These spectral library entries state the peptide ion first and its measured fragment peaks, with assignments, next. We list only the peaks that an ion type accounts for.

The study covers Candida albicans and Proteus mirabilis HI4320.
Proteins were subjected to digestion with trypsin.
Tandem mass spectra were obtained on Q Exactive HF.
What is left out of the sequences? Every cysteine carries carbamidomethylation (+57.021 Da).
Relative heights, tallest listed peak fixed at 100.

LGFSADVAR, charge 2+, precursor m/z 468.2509
mz[120.081]=100.0 (imm(F));
mz[345.224]=39.1 (y3);
mz[618.321]=38.8 (y6);
mz[143.118]=37.7 (a2);
mz[822.409]=29.6 (y8);
mz[175.119]=24.5 (y1);
mz[531.289]=18.0 (y5);
mz[171.113]=17.2 (b2);
mz[765.391]=11.2 (y7);
mz[274.104]=9.9 (internal SAD);
mz[460.253]=9.1 (y4);
mz[229.129]=7.5 (y2-NH3);
mz[235.108]=5.2 (internal FS);
mz[246.156]=5.0 (y2);
mz[207.113]=4.9 (internal FS-CO);
mz[158.092]=4.8 (y1-NH3);
mz[328.201]=3.2 (y3-NH3);
mz[159.078]=3.2 (internal SA);
mz[443.229]=3.1 (y4-NH3)
Confidence in the match: high

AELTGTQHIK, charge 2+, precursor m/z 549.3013
mz[173.092]=100.0 (a2);
mz[201.087]=91.4 (b2);
mz[784.431]=47.8 (y7);
mz[683.383]=33.1 (y6);
mz[397.256]=30.8 (y3);
mz[223.156]=28.0 (internal HI-CO);
mz[251.150]=25.6 (internal HI);
mz[215.139]=20.4 (internal LT);
mz[424.193]=17.2 (internal GTQH);
mz[147.113]=17.1 (y1);
mz[130.087]=15.8 (y1-NH3);
mz[129.103]=15.8 (y1-H2O);
mz[897.522]=13.9 (y8);
mz[187.144]=11.1 (internal LT-CO);
mz[260.196]=10.4 (y2);
mz[626.364]=7.6 (y5);
mz[197.129]=6.6 (internal LT-H2O);
mz[367.174]=6.5 (internal TQH);
mz[266.125]=6.4 (internal QH);
mz[314.171]=6.0 (b3);
mz[766.421]=5.8 (y7-H2O);
mz[508.292]=5.3 (y4-NH3);
mz[525.318]=4.6 (y4);
mz[159.077]=3.9 (internal TG);
mz[767.409]=3.7 (y7-NH3);
mz[665.373]=3.7 (y6-H2O);
mz[879.500]=3.5 (y8-H2O);
mz[230.115]=3.4 (internal TQ);
mz[415.217]=2.9 (b4)
Confidence in the match: high

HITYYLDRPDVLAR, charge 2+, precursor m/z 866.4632
mz[223.155]=100.0 (a2);
mz[251.150]=59.5 (b2);
mz[458.308]=54.2 (y4);
mz[175.119]=44.2 (y1);
mz[670.392]=17.6 (y6);
mz[1464.744]=15.1 (y12-NH3);
mz[826.489]=11.9 (y7);
mz[1274.616]=11.7 (b10);
mz[136.076]=10.0 (imm(Y));
mz[809.458]=9.4 (y7-NH3);
mz[352.196]=8.3 (b3);
mz[906.427]=7.3 (b7);
mz[229.131]=6.0 (y2-NH3);
mz[158.092]=5.9 (y1-NH3);
mz[678.323]=5.8 (b5);
mz[556.309]=5.7 (y5-NH3);
mz[359.239]=4.8 (y3);
mz[246.156]=4.5 (y2);
mz[497.253]=4.3 (b4-H2O);
mz[1037.567]=3.9 (y9-NH3);
mz[215.138]=3.8 (internal IT);
mz[808.480]=3.7 (y7-H2O);
mz[369.188]=3.5 (internal DRP);
mz[213.086]=3.4 (internal PD);
mz[515.263]=3.4 (b4);
mz[312.156]=3.3 (internal PDV);
mz[392.179]=2.9 (internal YLD);
mz[334.185]=2.6 (b3-H2O);
mz[213.159]=2.6 (internal VL);
mz[527.805]=2.5 (y9^2);
mz[254.161]=2.3 (internal RP)
Confidence in the match: high